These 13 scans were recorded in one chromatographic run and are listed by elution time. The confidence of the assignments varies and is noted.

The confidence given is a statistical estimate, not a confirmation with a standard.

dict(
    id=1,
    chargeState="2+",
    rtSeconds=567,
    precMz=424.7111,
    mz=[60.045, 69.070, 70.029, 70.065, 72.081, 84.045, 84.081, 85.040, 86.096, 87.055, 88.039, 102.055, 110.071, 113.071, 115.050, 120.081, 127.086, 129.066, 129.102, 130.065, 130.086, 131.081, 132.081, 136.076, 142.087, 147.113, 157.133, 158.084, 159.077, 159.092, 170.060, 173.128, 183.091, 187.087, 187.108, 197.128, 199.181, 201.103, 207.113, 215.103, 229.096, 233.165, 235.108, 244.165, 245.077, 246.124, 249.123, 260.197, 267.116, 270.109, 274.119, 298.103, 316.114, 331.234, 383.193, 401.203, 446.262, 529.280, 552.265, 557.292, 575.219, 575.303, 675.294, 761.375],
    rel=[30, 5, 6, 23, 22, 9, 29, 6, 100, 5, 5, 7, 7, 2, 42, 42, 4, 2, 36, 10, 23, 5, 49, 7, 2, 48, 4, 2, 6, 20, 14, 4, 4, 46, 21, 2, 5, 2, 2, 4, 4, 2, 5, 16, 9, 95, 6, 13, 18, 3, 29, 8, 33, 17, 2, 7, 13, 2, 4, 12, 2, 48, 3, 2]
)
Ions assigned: 60.045: a1 | 84.045: immonium E-H2O | 84.081: immonium K-NH3 | 86.096: immonium L/I | 88.039: immonium D | 102.055: immonium E | 129.102: y1-H2O | 130.086: y1-NH3 | 147.113: y1 | 159.092: immonium W | 245.077: int ED | 246.124: a2 | 260.197: y2 | 274.119: b2 | 298.103: int EDA-H2O | 316.114: int EDA | 331.234: y3 | 446.262: y4 | 557.292: y5-H2O | 575.303: y5
Suggested sequence: SWEDAIK
Est. probability: 0.98
Formula: C38H57N9O13
Precursor error: +0.1 ppm

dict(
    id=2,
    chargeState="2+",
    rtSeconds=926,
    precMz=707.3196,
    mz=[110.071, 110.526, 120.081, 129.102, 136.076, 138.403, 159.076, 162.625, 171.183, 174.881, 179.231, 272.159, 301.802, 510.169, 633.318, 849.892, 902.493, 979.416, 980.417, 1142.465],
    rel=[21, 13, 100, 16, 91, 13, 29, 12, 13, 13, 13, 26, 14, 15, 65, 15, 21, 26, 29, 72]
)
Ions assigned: no assignments
Suggested sequence: none found

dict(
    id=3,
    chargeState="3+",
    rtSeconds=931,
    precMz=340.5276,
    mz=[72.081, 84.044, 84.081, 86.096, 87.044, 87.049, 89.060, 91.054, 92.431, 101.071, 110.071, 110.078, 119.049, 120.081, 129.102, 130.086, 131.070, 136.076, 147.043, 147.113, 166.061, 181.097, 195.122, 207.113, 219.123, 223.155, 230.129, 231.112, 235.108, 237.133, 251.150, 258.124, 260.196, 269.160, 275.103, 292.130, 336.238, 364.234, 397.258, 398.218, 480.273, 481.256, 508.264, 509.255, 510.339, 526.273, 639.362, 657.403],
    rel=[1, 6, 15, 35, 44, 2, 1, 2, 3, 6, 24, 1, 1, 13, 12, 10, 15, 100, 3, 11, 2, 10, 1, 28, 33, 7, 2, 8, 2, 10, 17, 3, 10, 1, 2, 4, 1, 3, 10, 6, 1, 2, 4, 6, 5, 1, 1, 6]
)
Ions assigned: 84.044: immonium Q-NH3 | 84.081: immonium K-NH3 | 86.096: immonium L/I | 101.071: immonium Q | 110.071: immonium H | 120.081: immonium F | 129.102: y1-H2O | 130.086: y1-NH3 | 136.076: immonium Y | 147.113: y1 | 207.113: a2 | 223.155: int IH-CO | 235.108: b2 | 251.150: int IH | 260.196: y2 | 292.130: int YQ | 364.234: int IHL | 397.258: y3 | 398.218: int FIH | 510.339: y4 | 526.273: int QFIH | 657.403: y5
Suggested sequence: AYQFIHLK
Est. probability: 0.95
Formula: C50H74N12O11
Precursor error: +0.9 ppm
From protein: RNA pyrophosphohydrolase (rppH, O25826)

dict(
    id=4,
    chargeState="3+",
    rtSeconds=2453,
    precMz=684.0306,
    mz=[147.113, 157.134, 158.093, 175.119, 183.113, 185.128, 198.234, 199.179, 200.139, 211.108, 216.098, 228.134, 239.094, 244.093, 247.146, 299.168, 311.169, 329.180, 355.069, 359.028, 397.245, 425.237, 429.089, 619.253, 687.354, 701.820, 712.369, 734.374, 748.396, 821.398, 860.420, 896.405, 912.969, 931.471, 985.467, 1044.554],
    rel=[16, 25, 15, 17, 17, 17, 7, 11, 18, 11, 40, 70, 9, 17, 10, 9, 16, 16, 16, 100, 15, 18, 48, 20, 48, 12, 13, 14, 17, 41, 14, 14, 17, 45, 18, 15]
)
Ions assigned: no assignments
Suggested sequence: no reliable match

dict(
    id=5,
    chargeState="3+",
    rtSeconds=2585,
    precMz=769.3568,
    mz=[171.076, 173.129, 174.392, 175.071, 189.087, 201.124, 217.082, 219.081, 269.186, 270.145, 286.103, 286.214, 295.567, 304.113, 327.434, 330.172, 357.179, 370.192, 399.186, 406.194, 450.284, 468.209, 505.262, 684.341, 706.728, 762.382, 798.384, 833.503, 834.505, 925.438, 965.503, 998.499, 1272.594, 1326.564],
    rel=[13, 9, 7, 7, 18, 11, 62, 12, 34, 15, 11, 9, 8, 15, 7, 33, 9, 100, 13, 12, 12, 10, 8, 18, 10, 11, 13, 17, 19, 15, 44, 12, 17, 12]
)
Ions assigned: 189.087: a2 | 217.082: b2 | 399.186: b4-H2O | 684.341: y6 | 798.384: y7 | 998.499: y9
Suggested sequence: TDLSSLSMAEDSASLNHSNAQK
Est. probability: 0.60

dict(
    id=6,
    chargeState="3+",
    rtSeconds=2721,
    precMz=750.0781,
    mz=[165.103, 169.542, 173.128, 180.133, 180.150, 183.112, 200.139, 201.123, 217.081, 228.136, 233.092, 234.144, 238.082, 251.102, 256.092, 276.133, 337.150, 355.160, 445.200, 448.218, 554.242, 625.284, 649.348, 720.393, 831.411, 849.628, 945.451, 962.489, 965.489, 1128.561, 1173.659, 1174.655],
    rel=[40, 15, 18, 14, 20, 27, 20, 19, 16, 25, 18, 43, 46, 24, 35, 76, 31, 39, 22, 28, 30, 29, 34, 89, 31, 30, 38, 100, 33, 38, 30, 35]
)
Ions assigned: 234.144: y2 | 649.348: y6 | 720.393: y7 | 831.411: y8-NH3 | 945.451: y9-NH3 | 962.489: y9 | 1173.659: b10 | 1174.655: b10+i
Suggested sequence: KPLKVELDYSINQANTSLSK
Est. probability: 0.90
Formula: C99H166N26O33
Precursor error: +0.6 ppm

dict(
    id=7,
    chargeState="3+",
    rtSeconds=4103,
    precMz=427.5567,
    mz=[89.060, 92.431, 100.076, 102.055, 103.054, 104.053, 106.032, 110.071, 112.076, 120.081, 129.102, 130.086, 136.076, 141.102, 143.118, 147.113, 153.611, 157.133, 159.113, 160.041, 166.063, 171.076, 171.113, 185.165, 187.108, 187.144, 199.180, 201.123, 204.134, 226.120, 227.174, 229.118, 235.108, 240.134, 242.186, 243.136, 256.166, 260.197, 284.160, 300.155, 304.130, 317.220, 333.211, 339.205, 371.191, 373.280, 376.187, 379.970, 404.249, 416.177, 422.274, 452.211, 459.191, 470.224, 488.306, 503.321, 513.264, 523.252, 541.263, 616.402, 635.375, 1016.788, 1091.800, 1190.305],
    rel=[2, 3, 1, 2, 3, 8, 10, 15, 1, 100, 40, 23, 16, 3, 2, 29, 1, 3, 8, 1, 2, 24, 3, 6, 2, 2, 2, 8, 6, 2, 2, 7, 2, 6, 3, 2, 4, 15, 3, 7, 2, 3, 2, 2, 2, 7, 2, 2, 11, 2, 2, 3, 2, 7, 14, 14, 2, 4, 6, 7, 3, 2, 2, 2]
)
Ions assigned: 102.055: immonium E | 104.053: immonium M | 120.081: immonium F | 129.102: y1-H2O | 130.086: y1-NH3 | 143.118: a1 | 147.113: y1 | 171.113: b1 | 201.123: int ID-CO | 204.134: y3²⁺ | 229.118: int ID | 242.186: y2-H2O | 260.197: y2 | 300.155: b2 | 376.187: int IDF | 635.375: y5
Suggested sequence: (+42.01)-KEQSMIDFLK
Est. probability: 0.60
Also possible: K(+42.01)EQSMIDFLK, 0.10

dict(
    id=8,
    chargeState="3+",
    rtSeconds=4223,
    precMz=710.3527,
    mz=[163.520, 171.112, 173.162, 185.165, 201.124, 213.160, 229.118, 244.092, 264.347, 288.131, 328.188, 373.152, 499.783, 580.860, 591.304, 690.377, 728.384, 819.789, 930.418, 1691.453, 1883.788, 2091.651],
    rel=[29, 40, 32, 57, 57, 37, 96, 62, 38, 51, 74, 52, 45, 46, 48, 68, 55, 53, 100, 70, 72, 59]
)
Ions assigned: 201.124: a2 | 229.118: b2 | 328.188: b3 | 591.304: y5 | 690.377: y6
Suggested sequence: IDVLVDYASNEGYVDNSKK
Est. probability: 0.60

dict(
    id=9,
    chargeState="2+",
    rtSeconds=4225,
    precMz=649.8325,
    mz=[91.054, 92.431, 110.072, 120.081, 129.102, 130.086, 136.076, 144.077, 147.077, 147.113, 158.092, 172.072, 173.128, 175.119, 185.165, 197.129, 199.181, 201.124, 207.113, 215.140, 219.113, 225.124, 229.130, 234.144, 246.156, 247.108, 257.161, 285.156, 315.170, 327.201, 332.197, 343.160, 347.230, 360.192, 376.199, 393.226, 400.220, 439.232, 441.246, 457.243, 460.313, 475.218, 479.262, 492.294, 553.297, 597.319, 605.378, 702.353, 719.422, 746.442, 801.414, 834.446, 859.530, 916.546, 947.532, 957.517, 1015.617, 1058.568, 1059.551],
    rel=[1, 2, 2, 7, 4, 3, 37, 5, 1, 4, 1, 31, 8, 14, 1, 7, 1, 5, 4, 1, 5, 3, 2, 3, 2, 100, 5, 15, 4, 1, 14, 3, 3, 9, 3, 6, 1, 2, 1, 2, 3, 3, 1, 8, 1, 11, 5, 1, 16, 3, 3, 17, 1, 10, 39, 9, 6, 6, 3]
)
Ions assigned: no assignments
Suggested sequence: no confident match

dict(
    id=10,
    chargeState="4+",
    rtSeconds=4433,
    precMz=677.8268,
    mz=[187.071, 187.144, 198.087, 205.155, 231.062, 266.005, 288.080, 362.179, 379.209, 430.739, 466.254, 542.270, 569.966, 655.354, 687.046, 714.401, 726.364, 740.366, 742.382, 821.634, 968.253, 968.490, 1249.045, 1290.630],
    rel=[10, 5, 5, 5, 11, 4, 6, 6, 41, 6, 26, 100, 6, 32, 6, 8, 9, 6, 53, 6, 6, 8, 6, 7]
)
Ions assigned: 231.062: int DD | 288.080: int GDD | 362.179: y3-NH3 | 379.209: y3 | 542.270: y4 | 655.354: y5 | 714.401: b6 | 742.382: y6
Suggested sequence: KLSFTHHNLC(+57.02)VVGDDDQSIYGFR
Est. probability: 0.60

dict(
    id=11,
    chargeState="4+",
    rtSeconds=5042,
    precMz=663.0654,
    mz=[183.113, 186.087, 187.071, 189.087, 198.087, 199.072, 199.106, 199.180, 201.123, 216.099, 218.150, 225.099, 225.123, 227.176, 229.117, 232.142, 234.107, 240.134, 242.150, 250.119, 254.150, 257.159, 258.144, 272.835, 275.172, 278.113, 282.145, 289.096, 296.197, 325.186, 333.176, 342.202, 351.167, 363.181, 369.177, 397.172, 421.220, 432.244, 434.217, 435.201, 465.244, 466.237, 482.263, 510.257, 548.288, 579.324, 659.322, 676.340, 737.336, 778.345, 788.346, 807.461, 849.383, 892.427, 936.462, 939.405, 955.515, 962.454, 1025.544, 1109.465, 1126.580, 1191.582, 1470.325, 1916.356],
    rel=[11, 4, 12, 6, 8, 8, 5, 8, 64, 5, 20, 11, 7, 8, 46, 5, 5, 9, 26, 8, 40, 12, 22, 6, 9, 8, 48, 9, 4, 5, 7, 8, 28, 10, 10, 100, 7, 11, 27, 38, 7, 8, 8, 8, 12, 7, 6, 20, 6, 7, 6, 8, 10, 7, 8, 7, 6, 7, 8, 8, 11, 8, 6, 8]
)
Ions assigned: 187.071: b2 | 257.159: y2-H2O | 258.144: y2-NH3 | 275.172: y2 | 282.145: b3-H2O | 342.202: int LDL | 397.172: b4-H2O | 435.201: y3 | 510.257: b5-H2O | 548.288: y4 | 659.322: y5-NH3 | 676.340: y5 | 788.346: y6-NH3 | 892.427: y7 | 1109.465: y9
Suggested sequence: EGLDLLQSHIDRYGC(+57.02)SEQLC(+57.02)QK
Est. probability: 0.90
Formula: C110H177N33O39S2
Precursor error: +0.1 ppm

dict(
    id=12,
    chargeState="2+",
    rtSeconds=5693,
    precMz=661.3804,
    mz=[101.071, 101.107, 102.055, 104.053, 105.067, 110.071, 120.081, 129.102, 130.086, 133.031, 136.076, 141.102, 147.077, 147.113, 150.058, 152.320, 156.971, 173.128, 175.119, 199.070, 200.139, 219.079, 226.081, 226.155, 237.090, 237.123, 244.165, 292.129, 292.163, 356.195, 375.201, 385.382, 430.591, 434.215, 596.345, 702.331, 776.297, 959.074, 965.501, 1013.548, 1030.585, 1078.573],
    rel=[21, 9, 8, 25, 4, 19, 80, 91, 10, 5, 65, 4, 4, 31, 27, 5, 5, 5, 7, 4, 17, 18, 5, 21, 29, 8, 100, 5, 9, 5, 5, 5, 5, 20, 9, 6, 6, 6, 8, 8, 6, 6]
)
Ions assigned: 101.071: immonium Q | 101.107: a1 | 120.081: immonium F | 129.102: y1-H2O | 130.086: y1-NH3 | 136.076: immonium Y | 147.113: y1 | 226.155: y2-H2O | 244.165: y2 | 292.129: int YQ | 292.163: b2 | 965.501: b8 | 1013.548: y9-NH3 | 1030.585: y9 | 1078.573: b9
Suggested sequence: KYQDLGIFLPK
Est. probability: 0.70

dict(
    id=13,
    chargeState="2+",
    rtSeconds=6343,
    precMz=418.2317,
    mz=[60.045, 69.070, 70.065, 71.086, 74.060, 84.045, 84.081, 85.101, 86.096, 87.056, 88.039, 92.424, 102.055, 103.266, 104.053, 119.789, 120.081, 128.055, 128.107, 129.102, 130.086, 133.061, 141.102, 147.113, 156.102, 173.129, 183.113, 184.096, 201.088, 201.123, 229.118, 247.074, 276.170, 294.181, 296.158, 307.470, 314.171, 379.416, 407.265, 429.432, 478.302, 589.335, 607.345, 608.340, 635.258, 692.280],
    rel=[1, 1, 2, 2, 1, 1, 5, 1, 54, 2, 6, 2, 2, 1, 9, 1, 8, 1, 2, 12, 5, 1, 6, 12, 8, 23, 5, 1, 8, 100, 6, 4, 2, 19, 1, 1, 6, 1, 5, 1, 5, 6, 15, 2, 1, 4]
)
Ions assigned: 84.045: immonium E-H2O | 84.081: immonium K-NH3 | 86.096: immonium L/I | 88.039: a1 | 102.055: immonium E | 120.081: immonium F | 129.102: y1-H2O | 130.086: y1-NH3 | 147.113: y1 | 201.088: int EA | 201.123: a2 | 229.118: b2 | 276.170: y2-H2O | 294.181: y2 | 296.158: int IEA-H2O | 314.171: int IEA | 407.265: y3 | 478.302: y4 | 589.335: y5-H2O | 607.345: y5
Suggested sequence: DIEALFK
Est. probability: 0.90
Formula: C39H62N8O12
Precursor error: +0.2 ppm
From protein: NH(3)-dependent NAD(+) synthetase (nadE, A0ABD4B696)

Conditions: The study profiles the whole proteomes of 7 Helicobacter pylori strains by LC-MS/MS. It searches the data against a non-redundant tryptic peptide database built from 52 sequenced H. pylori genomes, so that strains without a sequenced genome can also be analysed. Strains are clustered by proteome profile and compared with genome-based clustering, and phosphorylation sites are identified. Conditions of this sample: organism: Helicobacter pylori. Enzyme used for proteolysis: trypsin.